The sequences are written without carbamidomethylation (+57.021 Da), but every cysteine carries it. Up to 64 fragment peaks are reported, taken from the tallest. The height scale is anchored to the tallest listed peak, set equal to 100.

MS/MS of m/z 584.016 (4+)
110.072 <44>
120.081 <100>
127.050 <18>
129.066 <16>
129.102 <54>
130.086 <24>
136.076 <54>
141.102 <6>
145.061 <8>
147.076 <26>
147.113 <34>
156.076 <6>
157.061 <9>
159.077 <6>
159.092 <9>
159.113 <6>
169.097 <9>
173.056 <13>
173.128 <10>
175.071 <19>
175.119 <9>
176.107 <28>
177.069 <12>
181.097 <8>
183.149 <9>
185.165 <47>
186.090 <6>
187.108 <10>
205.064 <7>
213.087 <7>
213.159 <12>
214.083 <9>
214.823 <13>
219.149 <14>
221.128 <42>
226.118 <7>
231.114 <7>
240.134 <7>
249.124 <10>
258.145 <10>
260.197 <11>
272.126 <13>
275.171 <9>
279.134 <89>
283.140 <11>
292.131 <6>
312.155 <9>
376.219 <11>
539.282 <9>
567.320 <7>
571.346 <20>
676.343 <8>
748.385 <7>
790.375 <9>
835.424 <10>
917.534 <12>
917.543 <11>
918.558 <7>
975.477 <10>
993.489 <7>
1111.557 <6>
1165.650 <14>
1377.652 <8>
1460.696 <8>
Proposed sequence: DVFTCSVM(ox)HEALHNHYTQK
Assignment confidence: probable
Molecular formula: C100H149N29O32S2 | Monoisotopic mass: 2332.0365 Da | Intensity explained: 38% | Bonds covered: 8 of 18 | Observed mass: 2332.035 Da | Peptide ends: one end was not made by the enzyme
Fragment ions:
- immonium F, 120.081
- y1-H2O, 129.102
- immonium Y, 136.076
- immonium H, 110.072
- y1, 147.113
- y1-NH3, 130.086
- y3, 376.219
- a2, 187.108
- y2-NH3, 258.145
- y4, 539.282
- y6, 790.375
- y2, 275.171
- y11, 1377.652
- y12-CH4SO, 1460.696
- y5, 676.343
- y5^3+, 226.118
- y9, 1111.557

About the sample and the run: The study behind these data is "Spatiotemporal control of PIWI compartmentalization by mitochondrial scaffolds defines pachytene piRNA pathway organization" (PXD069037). This one is from Mus musculus. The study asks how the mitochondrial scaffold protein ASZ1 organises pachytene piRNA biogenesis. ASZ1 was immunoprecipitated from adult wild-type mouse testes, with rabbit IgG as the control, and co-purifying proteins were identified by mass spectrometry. Sample details: material: testis; genotype: wild type; time: adult; extract: immunoprecipitate. Cleavage enzyme: trypsin. Acquisition was done on Q Exactive. The peak lists were processed by MaxQuant, which moves fragments of known charge to their 1+ m/z.